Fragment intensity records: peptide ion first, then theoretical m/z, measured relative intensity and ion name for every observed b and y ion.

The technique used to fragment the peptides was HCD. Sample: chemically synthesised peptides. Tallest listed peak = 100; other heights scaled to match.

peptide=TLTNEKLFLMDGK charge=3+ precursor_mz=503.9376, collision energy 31
1080.576, 6 y9
951.533, 8 y8
947.520, 1 b8
823.438, 19 y7
800.451, 3 b7
710.354, 26 y6
704.879, 10 y12++
687.367, 2 b6
653.839, 2 b11++
648.337, 100 y11++
597.813, 14 y10++
563.286, 22 y5
559.272, 2 b5
540.792, 4 y9++
476.270, 4 y8++
450.202, 21 y4
430.230, 2 b4
412.223, 2 y7++
355.681, 1 y6++
319.161, 17 y3
316.187, 1 b3
282.147, 1 y5++
215.139, 29 b2
204.134, 40 y2
147.113, 11 y1

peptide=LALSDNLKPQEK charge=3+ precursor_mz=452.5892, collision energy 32
1058.548, 23 y9
971.516, 13 y8
856.489, 10 y7
742.446, 10 y6
629.362, 31 y5
621.838, 34 y11++
614.314, 5 b6
586.320, 60 y10++
529.777, 80 y9++
501.267, 100 y4
486.261, 20 y8++
428.748, 17 y7++
404.214, 3 y3
371.727, 2 y6++
298.213, 1 b3
276.155, 11 y2
185.128, 53 b2
147.113, 22 y1

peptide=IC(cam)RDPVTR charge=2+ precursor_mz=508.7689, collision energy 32
842.419, 7 b7
741.371, 10 b6
587.315, 8 y5
545.250, 87 b4
472.288, 100 y4
452.227, 3 y7++
430.223, 3 b3
372.212, 3 y6++
276.167, 2 y2
274.122, 4 b2
175.119, 22 y1

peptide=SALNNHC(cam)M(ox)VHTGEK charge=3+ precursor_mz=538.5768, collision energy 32
1114.477, 6 y9
977.418, 17 y8
944.371, 2 b8
817.387, 7 y7
763.846, 18 y13++
734.309, 9 b13++
728.327, 100 y12++
671.785, 77 y11++
670.352, 8 y6
614.763, 35 y10++
571.283, 21 y5
557.742, 32 y9++
489.213, 6 y8++
434.225, 31 y4
333.177, 16 y3
286.145, 3 y5++
276.155, 2 y2
272.160, 8 b3
159.076, 49 b2
147.113, 12 y1

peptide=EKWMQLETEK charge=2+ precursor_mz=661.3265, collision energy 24
1175.540, 4 b9
1064.508, 100 y8
1046.498, 3 b8
945.450, 6 b7
878.429, 47 y7
816.407, 3 b6
747.388, 25 y6
703.323, 5 b5
619.330, 16 y5
596.805, 23 y9++
575.265, 6 b4
532.758, 6 y8++
506.246, 11 y4
444.224, 21 b3
377.203, 14 y3
276.155, 5 y2
258.145, 13 b2
147.113, 8 y1

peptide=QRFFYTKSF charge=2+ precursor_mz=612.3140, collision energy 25
971.510, 65 b7
939.461, 4 y7
843.415, 100 b6
742.367, 47 b5
645.324, 4 y5
579.304, 14 b4
529.775, 88 b8++
486.259, 23 b7++
482.261, 12 y4
381.213, 17 y3
285.167, 6 b2
253.118, 47 y2
166.086, 14 y1

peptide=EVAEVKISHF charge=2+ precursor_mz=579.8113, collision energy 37
930.504, 65 y8
859.467, 30 y7
856.477, 4 b8
730.425, 53 y6
631.356, 70 y5
515.290, 9 y9++
503.261, 51 y4
497.272, 5 b9++
465.756, 29 y8++
429.198, 16 b4
390.177, 82 y3
365.716, 12 y6++
316.182, 3 y5++
303.145, 100 y2
300.155, 36 b3
229.118, 63 b2
166.086, 36 y1

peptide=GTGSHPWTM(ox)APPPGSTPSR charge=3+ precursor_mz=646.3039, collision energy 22
1139.494, 2 b11
1042.441, 46 b10
971.404, 4 b9
966.500, 2 y10
895.463, 17 y9
889.918, 1 y17++
824.369, 1 b8
798.410, 26 y8
749.361, 1 y14++
723.321, 1 b7
701.358, 17 y7
618.777, 11 b12++
604.305, 1 y6
570.251, 25 b11++
521.724, 18 b10++
486.206, 5 b9++
483.754, 4 y10++
448.235, 100 y9++
440.189, 1 b5
399.709, 9 y8++
359.204, 1 y3
351.182, 2 y7++

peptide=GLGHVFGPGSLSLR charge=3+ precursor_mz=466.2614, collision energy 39
1032.584, 3 y10
933.515, 7 y9
909.458, 2 b10
822.426, 2 b9
786.447, 9 y8
729.425, 10 y7
668.352, 32 b7
632.373, 100 y6
611.330, 9 b6
575.351, 40 y5
488.319, 32 y4
464.262, 16 b5
375.235, 81 y3
365.193, 18 b4
288.203, 10 y2
175.119, 48 y1
171.113, 5 b2

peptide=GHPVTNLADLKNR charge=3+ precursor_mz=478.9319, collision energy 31
1044.580, 20 y9
943.532, 7 y8
829.489, 5 y7
719.383, 9 b7
716.405, 28 y6
645.368, 27 y5
620.854, 93 y11++
606.299, 16 b6
572.328, 10 y10++
530.341, 15 y4
522.793, 23 y9++
472.270, 3 y8++
417.257, 12 y3
358.706, 5 y6++
289.162, 10 y2
265.674, 11 y4++
195.088, 100 b2
175.119, 17 y1

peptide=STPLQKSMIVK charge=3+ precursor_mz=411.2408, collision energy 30
946.575, 25 y8
833.491, 48 y7
705.433, 48 y6
577.338, 40 y5
522.318, 100 y9++
490.306, 16 y4
473.791, 39 y8++
417.249, 4 y7++
359.265, 12 y3
353.220, 8 y6++
246.181, 35 y2
189.087, 58 b2
147.113, 63 y1

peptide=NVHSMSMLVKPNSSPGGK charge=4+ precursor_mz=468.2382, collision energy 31
1083.616, 1 y11
999.475, 4 b9
970.532, 4 y10
900.407, 3 b8
871.463, 12 y9
787.323, 7 b7
760.384, 2 y15++
743.368, 100 y8
713.352, 1 b13++
656.282, 25 b6
651.348, 9 y13++
646.315, 6 y7
612.815, 1 b11++
607.832, 15 y12++
569.250, 7 b5
556.273, 1 b16+++
552.945, 2 y16+++
542.311, 38 y11++
532.273, 6 y6
485.769, 21 y10++
445.241, 4 y5
438.210, 13 b4
436.235, 39 y9++
405.557, 1 y12+++
372.188, 15 y8++
361.877, 2 y11+++
358.208, 50 y4
351.178, 12 b3
328.645, 2 b6++
285.129, 1 b5++
261.156, 11 y3
223.124, 1 y5++
219.608, 1 b4++
214.119, 1 b2
204.134, 7 y2
179.608, 7 y4++
147.113, 4 y1

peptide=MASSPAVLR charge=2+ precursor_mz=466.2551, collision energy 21
800.462, 35 y8
729.425, 100 y7
642.393, 18 y6
555.361, 51 y5
458.309, 3 y4
400.735, 1 y8++
387.271, 1 y3
377.149, 7 b4
365.216, 2 y7++
321.700, 3 y6++
290.117, 9 b3
288.203, 3 y2
278.184, 11 y5++
203.085, 55 b2
175.119, 3 y1

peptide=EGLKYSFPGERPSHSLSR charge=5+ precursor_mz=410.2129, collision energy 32
810.400, 1 y14++
783.411, 9 y7
728.868, 2 y13++
686.358, 2 y6
611.818, 35 y11++
599.326, 4 y5
563.292, 93 y10++
554.769, 10 b10++
534.781, 9 y9++
470.260, 7 y8++
462.267, 35 y4
461.737, 3 b8++
457.237, 2 y12+++
428.250, 1 b4
408.214, 100 y11+++
375.863, 6 y10+++
375.235, 11 y3
300.167, 4 y5++
262.151, 11 y2
187.071, 2 b2
175.119, 20 y1